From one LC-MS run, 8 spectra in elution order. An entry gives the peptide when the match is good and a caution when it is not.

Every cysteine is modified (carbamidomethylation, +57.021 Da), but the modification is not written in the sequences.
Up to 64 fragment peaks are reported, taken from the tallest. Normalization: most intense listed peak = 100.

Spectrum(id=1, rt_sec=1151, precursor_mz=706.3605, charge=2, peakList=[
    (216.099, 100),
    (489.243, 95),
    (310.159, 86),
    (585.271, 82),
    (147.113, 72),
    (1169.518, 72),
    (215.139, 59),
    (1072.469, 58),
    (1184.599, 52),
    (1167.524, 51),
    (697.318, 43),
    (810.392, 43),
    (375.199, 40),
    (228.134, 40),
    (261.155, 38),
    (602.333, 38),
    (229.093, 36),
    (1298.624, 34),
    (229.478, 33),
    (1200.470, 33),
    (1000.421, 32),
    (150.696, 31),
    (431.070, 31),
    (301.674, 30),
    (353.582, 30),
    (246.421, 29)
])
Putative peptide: INNNK(bio)INNNK (fairly high, 90%)
Peak assignments:
y1 147.113
b2 228.134
y2 261.155
y3 375.199
y4 489.243
y5 602.333
b5 810.392
y8 1184.599
y9 1298.624

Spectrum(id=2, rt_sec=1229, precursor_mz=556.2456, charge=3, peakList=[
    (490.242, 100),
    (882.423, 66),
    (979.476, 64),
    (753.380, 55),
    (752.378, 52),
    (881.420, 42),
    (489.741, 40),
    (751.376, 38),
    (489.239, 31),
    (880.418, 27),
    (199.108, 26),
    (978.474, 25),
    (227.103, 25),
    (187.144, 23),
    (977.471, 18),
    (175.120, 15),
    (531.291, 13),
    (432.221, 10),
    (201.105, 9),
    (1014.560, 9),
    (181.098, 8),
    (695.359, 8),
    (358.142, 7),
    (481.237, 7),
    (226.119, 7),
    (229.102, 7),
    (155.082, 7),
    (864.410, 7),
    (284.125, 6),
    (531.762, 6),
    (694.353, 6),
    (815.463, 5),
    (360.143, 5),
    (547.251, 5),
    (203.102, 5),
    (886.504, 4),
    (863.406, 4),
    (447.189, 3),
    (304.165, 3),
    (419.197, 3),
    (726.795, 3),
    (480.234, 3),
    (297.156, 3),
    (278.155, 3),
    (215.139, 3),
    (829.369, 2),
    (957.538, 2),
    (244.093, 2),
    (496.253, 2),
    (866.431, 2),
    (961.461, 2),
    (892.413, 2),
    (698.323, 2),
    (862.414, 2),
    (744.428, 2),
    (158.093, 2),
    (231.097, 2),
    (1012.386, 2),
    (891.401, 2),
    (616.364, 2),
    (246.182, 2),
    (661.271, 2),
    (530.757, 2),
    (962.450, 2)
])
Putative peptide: no peptide assigned

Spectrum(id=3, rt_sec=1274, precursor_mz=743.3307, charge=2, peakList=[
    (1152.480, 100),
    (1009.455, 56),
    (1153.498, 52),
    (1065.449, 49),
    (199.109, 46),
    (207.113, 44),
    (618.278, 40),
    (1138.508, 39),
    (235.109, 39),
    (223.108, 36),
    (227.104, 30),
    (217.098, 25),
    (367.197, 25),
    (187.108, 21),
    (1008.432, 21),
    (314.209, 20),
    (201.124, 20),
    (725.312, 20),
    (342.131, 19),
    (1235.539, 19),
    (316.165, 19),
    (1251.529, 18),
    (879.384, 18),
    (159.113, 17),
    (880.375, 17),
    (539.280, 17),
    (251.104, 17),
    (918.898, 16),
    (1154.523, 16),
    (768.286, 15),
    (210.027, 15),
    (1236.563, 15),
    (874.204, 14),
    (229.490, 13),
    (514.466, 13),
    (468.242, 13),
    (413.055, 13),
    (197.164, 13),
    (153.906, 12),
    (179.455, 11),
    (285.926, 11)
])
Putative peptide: FSVSGEGEGD(-h2o)ATYGK (low, 55%) / FSVSGEGE(-h2o)GDATYGK (very low, 30%)
Too few site-determining ions to place the modification firmly.
Peak assignments, assuming the first:
y2-NH3 187.108
a2 207.113
b2-H2O 217.098
b2 235.109
b3-H2O 316.165
y3 367.197
y4 468.242
y5 539.280
y6-H2O 618.278
y9 879.384
y10 1008.432
y11 1065.449
y12 1152.480
y13 1251.529

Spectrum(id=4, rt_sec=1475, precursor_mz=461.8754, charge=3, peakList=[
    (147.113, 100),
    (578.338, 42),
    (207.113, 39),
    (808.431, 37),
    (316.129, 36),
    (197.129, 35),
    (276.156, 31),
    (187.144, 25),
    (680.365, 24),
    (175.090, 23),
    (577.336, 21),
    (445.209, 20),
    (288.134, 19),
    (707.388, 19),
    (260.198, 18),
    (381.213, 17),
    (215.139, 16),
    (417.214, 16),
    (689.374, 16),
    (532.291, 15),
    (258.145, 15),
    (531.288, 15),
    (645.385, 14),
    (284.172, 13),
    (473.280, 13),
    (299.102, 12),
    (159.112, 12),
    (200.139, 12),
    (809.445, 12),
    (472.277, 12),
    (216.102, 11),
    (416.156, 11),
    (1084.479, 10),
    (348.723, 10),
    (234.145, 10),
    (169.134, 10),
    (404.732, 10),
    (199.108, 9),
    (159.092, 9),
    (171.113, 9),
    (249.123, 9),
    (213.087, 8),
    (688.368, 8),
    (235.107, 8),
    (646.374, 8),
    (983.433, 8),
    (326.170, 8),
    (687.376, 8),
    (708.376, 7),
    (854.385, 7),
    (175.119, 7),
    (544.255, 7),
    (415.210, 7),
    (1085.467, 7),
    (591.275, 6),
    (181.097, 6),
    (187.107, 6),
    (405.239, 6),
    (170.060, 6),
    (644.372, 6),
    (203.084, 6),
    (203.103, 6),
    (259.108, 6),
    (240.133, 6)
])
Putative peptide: MAPTEFYEMHK (high, 99%)
Peak assignments:
y1 147.113
a2 175.090
b2 203.084
y2 284.172
y3 415.210
y4 544.255
y9++ 591.275
y6 854.385
y7 983.433
y8 1084.479

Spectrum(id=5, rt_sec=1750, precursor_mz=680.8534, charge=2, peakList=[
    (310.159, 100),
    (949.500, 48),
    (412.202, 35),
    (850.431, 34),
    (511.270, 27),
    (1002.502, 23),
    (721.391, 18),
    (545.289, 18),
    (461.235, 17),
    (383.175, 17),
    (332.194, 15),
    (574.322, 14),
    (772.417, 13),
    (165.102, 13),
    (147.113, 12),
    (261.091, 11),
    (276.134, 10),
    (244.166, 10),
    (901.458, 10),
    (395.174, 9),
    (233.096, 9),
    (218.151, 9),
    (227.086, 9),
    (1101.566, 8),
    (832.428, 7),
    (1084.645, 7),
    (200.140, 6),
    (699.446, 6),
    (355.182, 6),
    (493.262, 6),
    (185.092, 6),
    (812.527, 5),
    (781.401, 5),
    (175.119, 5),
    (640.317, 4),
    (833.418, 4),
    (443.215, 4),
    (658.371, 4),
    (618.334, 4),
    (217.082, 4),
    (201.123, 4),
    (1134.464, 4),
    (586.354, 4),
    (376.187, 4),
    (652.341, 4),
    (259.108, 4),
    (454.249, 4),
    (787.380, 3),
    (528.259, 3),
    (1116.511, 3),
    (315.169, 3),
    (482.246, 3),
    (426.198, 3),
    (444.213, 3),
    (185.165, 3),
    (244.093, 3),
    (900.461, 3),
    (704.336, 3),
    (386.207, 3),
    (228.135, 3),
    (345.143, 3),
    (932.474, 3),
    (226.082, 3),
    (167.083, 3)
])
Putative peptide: GK(bio)VEFIENAK (fairly high, 90%)
Peak assignments:
y1 147.113
y2-H2O 200.140
y2-NH3 201.123
y2 218.151
internal EN-H2O 226.082
internal EN 244.093
y3-NH3 315.169
y3 332.194
internal VEF 376.187
b2-NH3 395.174
b2 412.202
y4-NH3 444.213
internal K(bio)V 454.249
y4 461.235
b3-H2O 493.262
b3 511.270
y5 574.322
b4 640.317
y9++ 652.341
y6 721.391
b5 787.380
y7-H2O 832.428
y7 850.431
b6 900.461
y8-NH3 932.474
y8 949.500

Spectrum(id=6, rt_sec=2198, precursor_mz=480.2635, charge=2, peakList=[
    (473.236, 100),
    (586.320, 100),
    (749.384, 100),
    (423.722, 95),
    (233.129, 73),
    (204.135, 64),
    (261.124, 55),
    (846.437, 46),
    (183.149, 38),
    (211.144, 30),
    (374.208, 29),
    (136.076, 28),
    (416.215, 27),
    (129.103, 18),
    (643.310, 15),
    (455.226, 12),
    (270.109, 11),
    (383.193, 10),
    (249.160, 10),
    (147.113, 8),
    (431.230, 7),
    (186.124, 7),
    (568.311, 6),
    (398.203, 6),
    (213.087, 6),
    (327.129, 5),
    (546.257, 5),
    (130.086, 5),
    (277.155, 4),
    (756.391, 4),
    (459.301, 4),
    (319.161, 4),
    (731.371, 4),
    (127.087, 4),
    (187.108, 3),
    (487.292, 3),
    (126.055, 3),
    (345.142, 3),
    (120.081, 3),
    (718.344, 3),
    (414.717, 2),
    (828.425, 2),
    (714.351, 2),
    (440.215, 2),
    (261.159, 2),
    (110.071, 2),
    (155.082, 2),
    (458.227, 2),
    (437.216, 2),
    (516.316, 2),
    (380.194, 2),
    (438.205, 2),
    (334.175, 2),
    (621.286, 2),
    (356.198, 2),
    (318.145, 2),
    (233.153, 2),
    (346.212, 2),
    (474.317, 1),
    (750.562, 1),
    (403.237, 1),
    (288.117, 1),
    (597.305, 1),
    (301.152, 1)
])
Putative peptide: LPYLGPDGK (high, 99%)
Peak assignments:
internal GP-CO 127.087
y1-H2O 129.103
y1-NH3 130.086
immonium Y 136.076
y1 147.113
internal GP 155.082
a2 183.149
y2-H2O 186.124
y2-NH3 187.108
y2 204.135
b2 211.144
internal PD 213.087
internal PY-CO 233.129
internal YL-CO 249.160
internal PY 261.124
internal GPD 270.109
internal YL 277.155
y3-H2O 301.152
y3 319.161
internal GPDG 327.129
internal YLG 334.175
a3 346.212
b3-H2O 356.198
b3 374.208
internal LGPD 383.193
y4-H2O 398.203
y8-H2O++ 414.717
y4 416.215
y8++ 423.722
internal PYLG 431.230
y5-H2O 455.226
y5 473.236
b4 487.292
y6-H2O 568.311
y6 586.320
internal PYLGPD 643.310
y7-H2O 731.371
y7 749.384
b7 756.391
y8-H2O 828.425
y8 846.437

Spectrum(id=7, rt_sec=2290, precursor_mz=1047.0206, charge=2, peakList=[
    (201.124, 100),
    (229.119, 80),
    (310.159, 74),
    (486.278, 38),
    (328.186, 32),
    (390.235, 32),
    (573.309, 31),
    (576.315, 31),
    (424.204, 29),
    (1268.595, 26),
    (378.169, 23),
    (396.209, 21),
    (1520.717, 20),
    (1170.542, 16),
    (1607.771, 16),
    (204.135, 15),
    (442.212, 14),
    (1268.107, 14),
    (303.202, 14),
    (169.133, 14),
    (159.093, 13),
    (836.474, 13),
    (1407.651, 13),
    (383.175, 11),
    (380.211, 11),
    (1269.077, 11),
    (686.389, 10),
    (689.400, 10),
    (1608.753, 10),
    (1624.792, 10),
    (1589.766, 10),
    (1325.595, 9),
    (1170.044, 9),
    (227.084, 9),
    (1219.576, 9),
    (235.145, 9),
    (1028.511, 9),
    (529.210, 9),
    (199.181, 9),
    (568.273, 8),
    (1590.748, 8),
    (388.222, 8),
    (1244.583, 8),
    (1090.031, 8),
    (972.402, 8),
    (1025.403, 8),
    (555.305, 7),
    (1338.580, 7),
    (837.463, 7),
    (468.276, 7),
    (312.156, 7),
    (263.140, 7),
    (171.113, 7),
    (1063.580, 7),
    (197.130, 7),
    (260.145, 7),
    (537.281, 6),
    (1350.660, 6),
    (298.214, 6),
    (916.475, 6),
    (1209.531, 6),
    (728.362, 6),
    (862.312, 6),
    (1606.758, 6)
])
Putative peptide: VAMKPSEEGVSEYLSK(bio)L (low, 40%)
Peak assignments:
b2 171.113
y2 486.278
y3-H2O 555.305
y3 573.309
y4 686.389
b10 1028.511
b12 1244.583
y10 1350.660
b13 1407.651
b14 1520.717
b15-H2O 1589.766
b15-NH3 1590.748
b15 1607.771

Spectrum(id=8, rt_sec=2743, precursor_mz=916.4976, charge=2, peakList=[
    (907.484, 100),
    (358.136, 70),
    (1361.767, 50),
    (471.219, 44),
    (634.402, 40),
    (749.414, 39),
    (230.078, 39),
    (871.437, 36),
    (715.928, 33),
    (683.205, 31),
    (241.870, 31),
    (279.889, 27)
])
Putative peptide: DNQILDLIASN(deam)NFILK (low, 60%) / DNQILDLIASNN(deam)FILK (very low, 30%)
Too few site-determining ions to place the modification firmly.
Peak assignments, assuming the first:
b2 230.078
b3 358.136
b4 471.219
y5 634.402
y6 749.414
y8 907.484
y12 1361.767

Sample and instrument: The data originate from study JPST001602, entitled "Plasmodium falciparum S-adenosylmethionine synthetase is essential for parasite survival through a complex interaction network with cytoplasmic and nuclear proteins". Conditions of this sample: organism: Plasmodium falciparum; strain: NF54; extract: streptavidin pull-down of biotinylated proteins; method: nanoLC-MS/MS Orbitrap Exploris 480 DDA positive mode. Enzymatic digestion was performed using trypsin. Which fragmentation method? HCD.